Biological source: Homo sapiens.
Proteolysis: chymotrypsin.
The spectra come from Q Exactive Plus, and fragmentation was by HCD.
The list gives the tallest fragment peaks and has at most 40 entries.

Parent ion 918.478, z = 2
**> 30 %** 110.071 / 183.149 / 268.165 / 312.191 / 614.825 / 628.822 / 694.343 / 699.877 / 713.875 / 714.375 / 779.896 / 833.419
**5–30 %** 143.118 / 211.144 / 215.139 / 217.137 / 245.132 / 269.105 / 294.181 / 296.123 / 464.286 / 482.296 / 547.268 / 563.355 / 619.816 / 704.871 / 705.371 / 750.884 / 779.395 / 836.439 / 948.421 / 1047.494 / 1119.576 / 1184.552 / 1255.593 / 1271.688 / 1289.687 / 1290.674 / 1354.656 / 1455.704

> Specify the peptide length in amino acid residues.
The peptide is 17 residues long.

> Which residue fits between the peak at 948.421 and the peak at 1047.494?
Gap of 99.073 observed, consistent with residue mass 99.068 for valine (V).

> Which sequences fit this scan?
GLPITVAHVDGQTHMLF, secure, 99%

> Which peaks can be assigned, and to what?
110.071 (H immonium), 143.118 (a2), 183.149 (internal-LP-CO), 211.144 (internal-LP), 215.139 (internal-IT), 217.137 (internal-ML-CO), 245.132 (internal-ML), 268.165 (b3), 269.105 (internal-HM), 294.181 (internal-PIT-H2O), 312.191 (internal-PIT), 464.286 (b5-H2O), 482.296 (b5), 547.268 (y4), 563.355 (b6-H2O), 704.871 (b14-H2O²⁺), 705.371 (b14-H2O²⁺+i), 713.875 (b14²⁺), 714.375 (b14²⁺+i), 779.395 (b15²⁺), 779.896 (b15²⁺+i), 833.419 (y15²⁺), 948.421 (y8), 1047.494 (y9), 1184.552 (y10), 1255.593 (y11), 1289.687 (b13), 1354.656 (y12), 1455.704 (y13)

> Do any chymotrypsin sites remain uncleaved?
1, on the C-terminal side of L16.

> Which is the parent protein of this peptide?
Glutathione S-transferase kappa 1 (GSTK1, Q9Y2Q3), residues 182 to 198.

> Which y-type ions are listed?
y4, y8, y9, y10, y11, y12, y13 and y15.

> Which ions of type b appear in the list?
b3, b5, b13, b14 and b15.